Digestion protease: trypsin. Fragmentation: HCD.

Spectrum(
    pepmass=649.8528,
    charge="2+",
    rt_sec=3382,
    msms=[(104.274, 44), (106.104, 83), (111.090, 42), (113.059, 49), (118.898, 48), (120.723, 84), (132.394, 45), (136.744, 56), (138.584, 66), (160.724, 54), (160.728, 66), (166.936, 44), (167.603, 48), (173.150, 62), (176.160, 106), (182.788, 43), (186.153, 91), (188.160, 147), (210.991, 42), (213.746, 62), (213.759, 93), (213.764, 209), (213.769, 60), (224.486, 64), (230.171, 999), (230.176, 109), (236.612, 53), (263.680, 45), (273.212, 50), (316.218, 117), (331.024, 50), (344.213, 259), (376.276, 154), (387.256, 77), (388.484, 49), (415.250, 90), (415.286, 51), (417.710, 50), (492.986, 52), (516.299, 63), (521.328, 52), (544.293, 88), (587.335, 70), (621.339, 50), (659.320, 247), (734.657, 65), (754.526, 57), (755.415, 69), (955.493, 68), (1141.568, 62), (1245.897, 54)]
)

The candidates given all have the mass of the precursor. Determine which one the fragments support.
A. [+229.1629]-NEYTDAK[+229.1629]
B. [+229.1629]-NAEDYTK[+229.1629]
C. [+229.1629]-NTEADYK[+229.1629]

B ([+229.1629]-NAEDYTK[+229.1629]).

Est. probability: 0.95
Assignments: 230.171 [tag ion]; 344.213 [b1]; 659.320 [b4]; 376.276 [y1]; 316.218 [a1]; 415.250 [b2]; 544.293 [b3]; 387.256 [a2]; 755.415 [y4]; 955.493 [y6]; 516.299 [a3]